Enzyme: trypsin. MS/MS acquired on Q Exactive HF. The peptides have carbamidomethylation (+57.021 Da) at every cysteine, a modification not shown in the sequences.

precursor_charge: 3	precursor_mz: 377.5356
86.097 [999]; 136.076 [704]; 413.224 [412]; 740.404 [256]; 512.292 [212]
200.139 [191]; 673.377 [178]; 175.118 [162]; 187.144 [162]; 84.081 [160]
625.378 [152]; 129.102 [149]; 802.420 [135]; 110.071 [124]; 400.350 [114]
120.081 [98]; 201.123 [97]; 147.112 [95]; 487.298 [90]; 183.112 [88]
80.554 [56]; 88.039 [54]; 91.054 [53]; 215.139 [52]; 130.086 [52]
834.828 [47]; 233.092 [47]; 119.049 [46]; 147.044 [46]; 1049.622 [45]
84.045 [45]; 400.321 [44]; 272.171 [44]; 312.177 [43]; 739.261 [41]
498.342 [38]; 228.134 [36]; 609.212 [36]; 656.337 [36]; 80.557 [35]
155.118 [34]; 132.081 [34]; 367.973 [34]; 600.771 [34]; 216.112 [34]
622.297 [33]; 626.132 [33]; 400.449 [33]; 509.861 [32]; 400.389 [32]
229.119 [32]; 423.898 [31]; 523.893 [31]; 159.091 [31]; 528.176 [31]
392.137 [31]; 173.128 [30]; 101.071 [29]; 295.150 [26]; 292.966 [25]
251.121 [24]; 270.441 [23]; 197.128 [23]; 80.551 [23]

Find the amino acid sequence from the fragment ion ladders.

The 3+ precursor ion, m/z 377.5356, has neutral mass 1129.585 Da.

y ladder, starting at 19.018 for water plus a proton, read from the C-terminus:
y1 175.118: +156.100 = R
y2 312.177: +137.059 = H
y3 413.224: +101.047 = T
y4 512.292: +99.068 = V
y5 625.378: +113.086 = L/I
y6 740.404: +115.026 = D
Step from the last y ion to MH+: 390.19 = a gap, not read here

From these steps alone: [gap 390.19]DLVTHR. Any L could be I.

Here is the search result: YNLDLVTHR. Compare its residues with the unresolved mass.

- YNL: calculated 390.190, observed 390.19
The peptide's calculated mass is 1129.588 Da.

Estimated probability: 0.99
Identified fragments: 86.10 = L/I immonium, 88.04 = D immonium, 110.07 = H immonium, 136.08 = Y immonium, 173.13 = internal VT-CO, 175.12 = y1, 183.11 = internal VT-H2O, 200.14 = internal NL-CO, 201.12 = internal VT, 228.13 = internal NL, 229.12 = internal LD, 295.15 = y2-NH3, 312.18 = y2, 413.22 = y3, 512.29 = y4, 625.38 = y5, 740.40 = y6